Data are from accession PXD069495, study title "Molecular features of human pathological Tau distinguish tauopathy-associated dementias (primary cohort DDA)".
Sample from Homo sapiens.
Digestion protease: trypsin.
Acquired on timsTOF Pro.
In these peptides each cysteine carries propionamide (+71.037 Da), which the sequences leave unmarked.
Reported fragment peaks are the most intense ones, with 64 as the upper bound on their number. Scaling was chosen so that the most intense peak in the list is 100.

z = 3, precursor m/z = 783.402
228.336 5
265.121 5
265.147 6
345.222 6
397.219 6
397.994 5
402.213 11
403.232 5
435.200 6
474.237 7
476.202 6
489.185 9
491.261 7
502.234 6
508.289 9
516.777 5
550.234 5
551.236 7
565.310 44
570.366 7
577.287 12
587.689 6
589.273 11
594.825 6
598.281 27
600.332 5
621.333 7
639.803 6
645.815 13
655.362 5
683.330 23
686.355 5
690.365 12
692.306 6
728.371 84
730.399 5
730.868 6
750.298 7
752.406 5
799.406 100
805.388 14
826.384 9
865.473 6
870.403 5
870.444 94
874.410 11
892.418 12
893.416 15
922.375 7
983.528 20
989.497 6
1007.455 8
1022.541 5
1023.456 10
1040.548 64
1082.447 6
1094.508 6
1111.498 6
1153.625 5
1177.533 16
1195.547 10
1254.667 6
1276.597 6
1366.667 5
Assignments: 345.222 y3 +GIR, 508.289 y4 +Y, 565.310 y5 +G, 728.371 y6 +Y, 799.406 y7 +A, 870.444 y8 +A, 983.528 y9 +L, 1040.548 y10 +G, 1153.625 y11 +L, 1254.667 y12 +T, 577.287 b5, 690.365 b6 +L, 805.388 b7 +D, 892.418 b8 +S, 1023.456 b9 +M, 1094.508 b10 +A, 1195.547 b11 +T, 491.261 y4-NH3, 874.410 b8-H2O, 1177.533 b11-H2O, 550.234 internal CFLD
Rank 1: LAACFLDSMATLGLAAYGYGIR
Est. probability: 99%
PTMs: only the fixed ones; Elemental formula: C106H166N26O30S2; Bond coverage: 15 of 21